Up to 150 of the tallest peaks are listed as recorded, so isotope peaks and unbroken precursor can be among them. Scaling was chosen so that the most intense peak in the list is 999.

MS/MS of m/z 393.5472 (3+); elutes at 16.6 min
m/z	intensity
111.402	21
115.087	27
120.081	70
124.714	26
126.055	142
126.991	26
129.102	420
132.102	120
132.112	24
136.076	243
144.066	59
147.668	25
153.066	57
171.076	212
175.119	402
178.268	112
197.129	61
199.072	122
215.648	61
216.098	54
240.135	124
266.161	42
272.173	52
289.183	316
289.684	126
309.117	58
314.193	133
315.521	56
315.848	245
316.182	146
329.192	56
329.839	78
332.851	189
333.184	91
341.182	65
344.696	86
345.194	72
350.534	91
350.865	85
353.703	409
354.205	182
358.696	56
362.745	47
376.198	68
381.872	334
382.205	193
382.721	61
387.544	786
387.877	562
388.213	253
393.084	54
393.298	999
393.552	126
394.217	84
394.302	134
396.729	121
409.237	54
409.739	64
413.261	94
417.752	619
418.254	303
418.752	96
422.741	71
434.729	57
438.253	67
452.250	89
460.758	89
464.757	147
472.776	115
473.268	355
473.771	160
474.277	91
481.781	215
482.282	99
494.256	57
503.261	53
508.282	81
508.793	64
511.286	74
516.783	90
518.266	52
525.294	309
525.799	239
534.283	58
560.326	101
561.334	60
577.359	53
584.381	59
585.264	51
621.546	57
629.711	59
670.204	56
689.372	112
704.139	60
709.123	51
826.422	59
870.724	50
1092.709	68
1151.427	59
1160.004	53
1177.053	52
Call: ESQKEFVRR
Probability correct: 99%
Modified residues: none
Calculated monoisotopic mass: 1177.6204 Da
Error: -0.5 ppm
Bonds covered: 7 of 8
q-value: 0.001
Labelled peaks:
imm(F): 120.081
y1: 175.119
b2-18: 199.072
y3(2+): 215.648
int. SQ: 216.098
y4(2+): 289.183
y4(2+) 13C: 289.684
y2-17: 314.193
y5-18(2+): 344.696
y5-18(2+) 13C: 345.194
y8(3+): 350.534
y5(2+): 353.703
y5(2+) 13C: 354.205
prec-18(3+): 387.544
prec-18(3+) 13C: 387.877
prec-18(3+) 13C2: 388.213
y6-17(2+): 409.237
y3-17: 413.261
y6(2+): 417.752
y6(2+) 13C: 418.254
y6(2+) 13C2: 418.752
y7-18(2+): 472.776
y7-17(2+): 473.268
y7-17(2+) 13C: 473.771
y7-17(2+) 13C2: 474.277
y7(2+): 481.781
y7(2+) 13C: 482.282
y8-17(2+): 516.783
y8(2+): 525.294
y8(2+) 13C: 525.799
y4-17: 560.326
y4-17 13C: 561.334
y4: 577.359
y5-17: 689.372

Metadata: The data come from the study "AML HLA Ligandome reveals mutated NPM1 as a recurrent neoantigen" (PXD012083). Derived from Homo sapiens. Conditions of this sample: clinical group: acute myeloid leukemia; extract: HLA-bound peptides (immunoprecipitation). Data were acquired on peptides that had not been treated with a protease. The fragments were produced by HCD.